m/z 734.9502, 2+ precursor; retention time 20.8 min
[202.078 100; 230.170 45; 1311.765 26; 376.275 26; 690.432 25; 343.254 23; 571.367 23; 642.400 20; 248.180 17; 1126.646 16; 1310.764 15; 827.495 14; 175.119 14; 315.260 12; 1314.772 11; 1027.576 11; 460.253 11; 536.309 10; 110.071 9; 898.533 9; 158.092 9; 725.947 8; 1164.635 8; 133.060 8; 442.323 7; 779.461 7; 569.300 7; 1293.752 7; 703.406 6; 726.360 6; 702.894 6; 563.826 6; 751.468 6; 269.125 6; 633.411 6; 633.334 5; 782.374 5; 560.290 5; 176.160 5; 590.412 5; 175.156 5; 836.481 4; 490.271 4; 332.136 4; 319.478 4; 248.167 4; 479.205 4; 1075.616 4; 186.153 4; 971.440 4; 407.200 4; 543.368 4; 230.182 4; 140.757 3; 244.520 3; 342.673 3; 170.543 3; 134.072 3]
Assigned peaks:
* 376.275 = y1 +K[TMT6plex]
* 633.411 = y4 +GSI
* 690.432 = y5 +G
* 827.495 = y6 +H
* 898.533 = y7 +A
* 1027.576 = y8 +E
* 1126.646 = y9 +V
* 563.826 = y9++
* 343.254 = b1 +[TMT6plex]-I
* 442.323 = b2 +V
* 571.367 = b3 +E
* 642.400 = b4 +A
* 779.461 = b5 +H
* 836.481 = b6 +G
* 1075.616 = b9-H2O
* 315.260 = a1
* 543.368 = a3
* 751.468 = a5
* 725.947 = prec-H2O++
* 110.071 = immonium H
* 230.170 = tag ion
Best hit: [TMT6plex]-IVEAHGGSIK[TMT6plex] [99%]
PTMs: a TMT 6/10/11-plex tag on the N-terminus and a TMT 6/10/11-plex tag on K10 | Chemical formula: C60[13C]8H115N15[15N]2O18 | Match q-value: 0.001 | Protein match: histidine kinase (EU348_11835, A0A411DN82) | Protein positions: 863-872 | Precursor neutral mass: 1467.886 Da

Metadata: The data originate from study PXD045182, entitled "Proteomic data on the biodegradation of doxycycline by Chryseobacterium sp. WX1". Sample origin: Chryseobacterium sp. P567. Sample details: strain: WX1; material: cells; time: 24 h; medium: doxycycline degradation medium. Cleaved with trypsin. Fragmentation was carried out by HCD, with Orbitrap Exploris 480 as the instrument.